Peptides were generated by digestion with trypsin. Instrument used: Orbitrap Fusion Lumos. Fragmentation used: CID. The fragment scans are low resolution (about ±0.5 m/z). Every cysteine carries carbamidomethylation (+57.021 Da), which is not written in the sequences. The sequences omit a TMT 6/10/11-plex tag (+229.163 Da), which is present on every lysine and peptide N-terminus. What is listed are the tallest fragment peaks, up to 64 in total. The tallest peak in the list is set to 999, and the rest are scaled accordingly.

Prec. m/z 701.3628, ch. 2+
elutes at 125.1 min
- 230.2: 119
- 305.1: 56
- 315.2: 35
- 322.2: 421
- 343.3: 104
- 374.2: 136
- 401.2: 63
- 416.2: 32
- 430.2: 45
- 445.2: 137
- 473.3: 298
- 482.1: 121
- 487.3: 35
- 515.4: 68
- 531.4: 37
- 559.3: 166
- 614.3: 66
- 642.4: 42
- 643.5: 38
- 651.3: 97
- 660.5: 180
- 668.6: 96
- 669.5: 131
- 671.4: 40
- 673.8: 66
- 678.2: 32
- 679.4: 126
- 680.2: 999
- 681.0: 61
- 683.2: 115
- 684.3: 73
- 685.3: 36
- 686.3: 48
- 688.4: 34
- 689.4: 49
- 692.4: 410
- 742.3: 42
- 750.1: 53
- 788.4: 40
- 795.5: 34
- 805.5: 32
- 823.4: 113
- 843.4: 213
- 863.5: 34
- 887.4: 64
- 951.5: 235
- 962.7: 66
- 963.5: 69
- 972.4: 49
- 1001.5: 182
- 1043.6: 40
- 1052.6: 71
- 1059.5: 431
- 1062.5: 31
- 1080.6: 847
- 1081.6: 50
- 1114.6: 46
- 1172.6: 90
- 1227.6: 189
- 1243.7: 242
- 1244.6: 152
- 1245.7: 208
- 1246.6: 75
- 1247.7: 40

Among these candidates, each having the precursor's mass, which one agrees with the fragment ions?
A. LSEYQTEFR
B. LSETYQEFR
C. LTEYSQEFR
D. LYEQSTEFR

B, LSETYQEFR. Compare the matched b and y ions: 11 for A, 13 for B, 7 for C and 6 for D.

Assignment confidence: confident
Interpreted peaks:
m/z 305.1: y2-NH3
m/z 322.2: y2
m/z 343.3: b1
m/z 430.2: b2
m/z 531.4: a3
m/z 559.3: b3
m/z 642.4: b4-H2O
m/z 660.5: b4
m/z 692.4: parent-H2O++
m/z 742.3: y5
m/z 795.5: a5
m/z 805.5: b5-H2O
m/z 823.4: b5
m/z 843.4: y6
m/z 951.5: b6
m/z 972.4: y7
m/z 1052.6: a7
m/z 1059.5: y8
m/z 1062.5: b7-H2O
m/z 1080.6: b7
m/z 1081.6: b7 M+1
m/z 1227.6: b8